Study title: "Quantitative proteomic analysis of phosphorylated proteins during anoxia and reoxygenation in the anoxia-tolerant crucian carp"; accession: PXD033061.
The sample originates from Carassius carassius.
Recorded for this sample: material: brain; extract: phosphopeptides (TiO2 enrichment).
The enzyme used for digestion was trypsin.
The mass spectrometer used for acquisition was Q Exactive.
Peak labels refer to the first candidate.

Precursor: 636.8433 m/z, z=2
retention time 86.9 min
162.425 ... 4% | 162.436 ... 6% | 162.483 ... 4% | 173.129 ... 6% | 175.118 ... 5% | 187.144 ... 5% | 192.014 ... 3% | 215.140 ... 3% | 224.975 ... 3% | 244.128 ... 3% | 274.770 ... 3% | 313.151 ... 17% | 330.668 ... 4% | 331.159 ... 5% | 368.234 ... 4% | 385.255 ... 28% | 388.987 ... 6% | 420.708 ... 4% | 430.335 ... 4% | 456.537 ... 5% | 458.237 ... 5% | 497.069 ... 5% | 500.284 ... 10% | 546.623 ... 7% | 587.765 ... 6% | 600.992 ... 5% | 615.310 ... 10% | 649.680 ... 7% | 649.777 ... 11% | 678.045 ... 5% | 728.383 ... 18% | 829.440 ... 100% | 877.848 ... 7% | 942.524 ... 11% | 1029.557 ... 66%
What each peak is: 175.118: y1 +R | 385.255: y3 +PI | 500.284: y4 +D | 615.310: y5 +D | 728.383: y6 +I | 829.440: y7 +T | 942.524: y8 +I | 1029.557: y9 +S | 244.128: b3 +SGV | 331.159: b4 +S | 368.234: y3-NH3 | 313.151: b4-H2O | 187.144: int(IT-CO) | 215.140: int(IT)
Assignment: SGVSITIDDPIR, probability 0.99
Modified residues: none
Chemical formula: C54H93N15O20
Calculated mass: 1271.6721 Da
Precursor error: -0.1 ppm
Explained intensity: 72%
Bonds covered: 8 of 11
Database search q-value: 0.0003
Residues the ladder does not order: S1-V3, P10-I11